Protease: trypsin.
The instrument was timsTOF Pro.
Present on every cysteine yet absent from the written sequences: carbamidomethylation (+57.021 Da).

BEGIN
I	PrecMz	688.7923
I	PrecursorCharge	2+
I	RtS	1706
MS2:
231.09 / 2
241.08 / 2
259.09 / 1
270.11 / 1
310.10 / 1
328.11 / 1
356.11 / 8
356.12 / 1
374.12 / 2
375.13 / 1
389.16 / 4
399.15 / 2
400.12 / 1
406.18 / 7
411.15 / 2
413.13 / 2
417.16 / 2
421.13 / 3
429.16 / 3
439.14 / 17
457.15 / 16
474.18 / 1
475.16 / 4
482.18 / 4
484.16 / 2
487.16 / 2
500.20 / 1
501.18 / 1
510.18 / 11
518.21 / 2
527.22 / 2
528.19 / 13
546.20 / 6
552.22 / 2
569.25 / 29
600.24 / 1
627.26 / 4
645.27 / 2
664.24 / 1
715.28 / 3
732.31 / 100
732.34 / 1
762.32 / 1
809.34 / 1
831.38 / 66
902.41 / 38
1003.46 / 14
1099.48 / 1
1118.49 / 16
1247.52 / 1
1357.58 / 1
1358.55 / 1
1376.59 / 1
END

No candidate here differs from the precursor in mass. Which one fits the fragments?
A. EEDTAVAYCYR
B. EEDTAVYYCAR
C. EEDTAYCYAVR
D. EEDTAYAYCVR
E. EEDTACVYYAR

B
Matching b and y ions: 11 for A, 13 for B, 9 for C, 9 for D and 9 for E.

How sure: 0.99
Fragment annotation: 231.09 = a2; 241.08 = b2-H2O; 259.09 = b2; 356.11 = b3-H2O; 374.12 = b3; 389.16 = y3-NH3; 406.18 = y3; 417.16 = int. EDTA; 457.15 = b4-H2O; 475.16 = b4; 487.16 = int. YYC; 518.21 = a5; 528.19 = b5-H2O; 546.20 = b5; 552.22 = y4-NH3; 569.25 = y4; 627.26 = b6-H2O; 645.27 = b6; 715.28 = y5-NH3; 732.31 = y5; 831.38 = y6; 902.41 = y7; 1003.46 = y8; 1118.49 = y9; 1247.52 = y10